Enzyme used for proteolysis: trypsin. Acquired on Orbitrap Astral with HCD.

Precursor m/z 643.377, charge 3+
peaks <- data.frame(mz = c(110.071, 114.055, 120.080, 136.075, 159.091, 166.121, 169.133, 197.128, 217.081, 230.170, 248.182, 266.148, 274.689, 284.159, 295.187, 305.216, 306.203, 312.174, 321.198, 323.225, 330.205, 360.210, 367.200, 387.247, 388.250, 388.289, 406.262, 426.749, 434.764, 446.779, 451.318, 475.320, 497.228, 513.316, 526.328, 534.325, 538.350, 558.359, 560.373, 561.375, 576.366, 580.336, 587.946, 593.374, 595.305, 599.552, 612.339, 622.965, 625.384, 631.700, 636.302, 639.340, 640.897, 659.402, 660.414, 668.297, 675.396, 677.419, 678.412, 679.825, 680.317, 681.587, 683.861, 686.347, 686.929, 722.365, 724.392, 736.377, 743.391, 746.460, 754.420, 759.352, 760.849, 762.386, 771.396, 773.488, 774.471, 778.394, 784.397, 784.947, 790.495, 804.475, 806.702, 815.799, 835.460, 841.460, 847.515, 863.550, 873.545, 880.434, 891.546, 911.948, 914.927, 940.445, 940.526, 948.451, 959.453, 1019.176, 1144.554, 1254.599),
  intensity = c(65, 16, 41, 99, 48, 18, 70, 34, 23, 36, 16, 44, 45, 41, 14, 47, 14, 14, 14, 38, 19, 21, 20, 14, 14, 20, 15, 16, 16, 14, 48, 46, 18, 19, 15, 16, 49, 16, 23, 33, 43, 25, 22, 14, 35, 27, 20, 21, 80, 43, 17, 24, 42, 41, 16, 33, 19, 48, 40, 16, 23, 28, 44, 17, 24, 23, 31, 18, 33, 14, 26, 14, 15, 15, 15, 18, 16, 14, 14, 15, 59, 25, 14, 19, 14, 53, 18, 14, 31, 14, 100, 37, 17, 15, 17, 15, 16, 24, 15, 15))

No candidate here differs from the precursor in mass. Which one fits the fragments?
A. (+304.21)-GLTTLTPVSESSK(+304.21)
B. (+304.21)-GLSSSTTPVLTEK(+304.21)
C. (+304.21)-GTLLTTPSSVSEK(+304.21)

(A)
Matched ions (b and y): 11 for A, 2 for B and 5 for C.

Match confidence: very high, 99%
Assignments:
451.318: y(1)
538.350: y(2)
625.384: y(3)
754.420: y(4)
841.460: y(5)
940.526: y(6)
475.320: b(2)
576.366: b(3)
677.419: b(4)
790.495: b(5)
891.546: b(6)
558.359: b(3)-H2O
659.402: b(4)-H2O
873.545: b(6)-H2O
863.550: a(6)
266.148: int. PVS-H2O
284.159: int. PVS
305.216: whole tag